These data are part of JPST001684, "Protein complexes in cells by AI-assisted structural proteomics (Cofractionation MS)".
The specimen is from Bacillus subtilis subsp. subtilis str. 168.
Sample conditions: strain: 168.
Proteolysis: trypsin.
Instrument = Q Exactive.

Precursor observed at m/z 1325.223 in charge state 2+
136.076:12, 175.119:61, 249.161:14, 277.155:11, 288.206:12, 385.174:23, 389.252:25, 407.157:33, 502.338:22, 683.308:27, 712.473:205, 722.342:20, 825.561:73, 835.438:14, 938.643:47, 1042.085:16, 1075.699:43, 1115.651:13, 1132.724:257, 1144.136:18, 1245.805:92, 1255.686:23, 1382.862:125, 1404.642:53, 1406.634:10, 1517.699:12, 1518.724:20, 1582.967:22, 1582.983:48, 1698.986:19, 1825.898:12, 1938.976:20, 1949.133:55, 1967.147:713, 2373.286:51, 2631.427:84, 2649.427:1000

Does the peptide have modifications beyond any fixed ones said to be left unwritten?
Negative.

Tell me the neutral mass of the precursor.
2648.431 Da, found by subtracting 1.00728 from the m/z and multiplying the difference by 2.

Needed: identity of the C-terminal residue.
R (arginine).

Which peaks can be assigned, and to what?
175.119  y(1) +R
288.206  y(2) +L
389.252  y(3) +T
502.338  y(4) +L
712.473  y(6) +PI
825.561  y(7) +L
938.643  y(8) +L
1075.699  y(9) +H
1132.724  y(10) +G
1245.805  y(11) +I
1382.862  y(12) +H
1582.983  y(14) +SL
1967.147  y(18)
2373.286  y(22)
277.155  b(2) +LY
683.308  b(6)
1404.642  b(13)
1949.133  y(18)-H2O
249.161  a(2)
385.174  internal DPTA
407.157  internal SGFD
136.076  Imm-Y

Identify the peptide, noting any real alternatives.
LYSGFDPTADSLHIGHLLPILTLR
Estimated probability: 99%